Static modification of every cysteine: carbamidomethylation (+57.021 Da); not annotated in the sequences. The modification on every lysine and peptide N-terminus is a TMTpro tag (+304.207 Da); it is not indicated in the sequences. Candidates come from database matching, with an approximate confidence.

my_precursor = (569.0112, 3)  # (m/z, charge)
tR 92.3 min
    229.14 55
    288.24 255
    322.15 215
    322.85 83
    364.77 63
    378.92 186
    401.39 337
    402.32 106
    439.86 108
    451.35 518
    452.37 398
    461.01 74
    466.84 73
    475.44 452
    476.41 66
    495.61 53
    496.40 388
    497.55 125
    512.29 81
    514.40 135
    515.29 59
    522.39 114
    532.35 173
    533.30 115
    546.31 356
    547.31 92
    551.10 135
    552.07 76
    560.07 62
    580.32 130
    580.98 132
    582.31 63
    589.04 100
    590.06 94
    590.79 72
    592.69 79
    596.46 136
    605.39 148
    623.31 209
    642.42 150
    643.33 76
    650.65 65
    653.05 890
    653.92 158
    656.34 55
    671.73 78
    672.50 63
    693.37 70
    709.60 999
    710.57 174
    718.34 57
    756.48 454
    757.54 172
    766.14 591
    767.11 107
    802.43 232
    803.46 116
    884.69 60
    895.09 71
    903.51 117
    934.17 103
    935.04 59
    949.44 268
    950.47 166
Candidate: QLPIFCQLILR (99%)
Chemical formula: C73[13C]7H134N18[15N]2O18S; Monoisotopic mass: 1704.0081 Da; Intensity explained: 61%; Backbone bonds with an ion: 8 of 10; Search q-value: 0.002; Protein match: Inverted formin-2 (INF2, Q27J81); Location: 753-763; Species: Homo sapiens
Marked peaks: 288.24 is y2 | 322.15 is y5++ or b3++ | 401.39 is y3 | 402.32 is y3 isotope | 475.44 is y7++ | 496.40 is y4-H2O | 497.55 is y4-H2O isotope | 514.40 is y4 | 515.29 is y4 isotope | 546.31 is b2 | 547.31 is b2 isotope | 580.32 is y9++ | 596.46 is b7++ | 642.42 is y5 | 653.05 is b8++ | 709.60 is b9++ | 756.48 is b4 | 757.54 is b4 isotope | 766.14 is b10++ | 802.43 is y6 | 803.46 is y6 isotope | 903.51 is b5 | 949.44 is y7 | 950.47 is y7 isotope

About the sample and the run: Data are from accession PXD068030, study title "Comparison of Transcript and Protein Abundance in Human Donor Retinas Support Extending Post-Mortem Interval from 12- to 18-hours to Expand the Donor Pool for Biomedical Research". This one is from Homo sapiens. Conditions of this sample: material: retina (macular punch inferior to fovea); mixed in multiplex: post-mortem interval 12 h and 18 h, 7 donors; fraction: high pH fraction 35% acetonitrile. The proteins were cleaved with trypsin. The fragmentation method was CID, and the measurements were made on Orbitrap Eclipse. Fragments were measured at unit resolution, so match them within 0.5 m/z.